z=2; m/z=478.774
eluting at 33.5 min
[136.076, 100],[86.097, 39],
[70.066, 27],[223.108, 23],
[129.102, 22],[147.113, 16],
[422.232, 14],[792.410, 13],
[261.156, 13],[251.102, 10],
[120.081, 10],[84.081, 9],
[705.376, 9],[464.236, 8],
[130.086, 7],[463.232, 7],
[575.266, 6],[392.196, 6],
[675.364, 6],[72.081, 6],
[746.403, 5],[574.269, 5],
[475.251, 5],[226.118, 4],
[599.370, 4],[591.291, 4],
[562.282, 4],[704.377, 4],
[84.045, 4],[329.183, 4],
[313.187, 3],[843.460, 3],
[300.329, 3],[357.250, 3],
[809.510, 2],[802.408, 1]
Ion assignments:
- 147.113: y1 +K
- 475.251: y5
- 562.282: y6 +S
- 675.364: y7 +L
- 746.403: y8 +A
- 843.460: y9 +P
- 422.232: y9^2
- 129.102: y1-18
- 130.086: y1-17
- 329.183: y7-18^2
- 70.066: immonium P
- 84.081: immonium K-17
- 86.097: immonium L/I
Best hit: IPALSPSSGK (secure)
Molecular formula: C42H73N11O14
Explained intensity: 39%
Bonds covered: 6 of 9
Residues the ladder does not order: P6-G9

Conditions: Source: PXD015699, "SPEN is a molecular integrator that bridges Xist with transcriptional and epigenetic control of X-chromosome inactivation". Organism(s): Mus musculus. The sample: material: nuclear extract; extract: GFP-trap immunoprecipitate. The proteins had been digested by trypsin. The mass spectrometer used was Q Exactive HF-X, with HCD as the fragmentation method.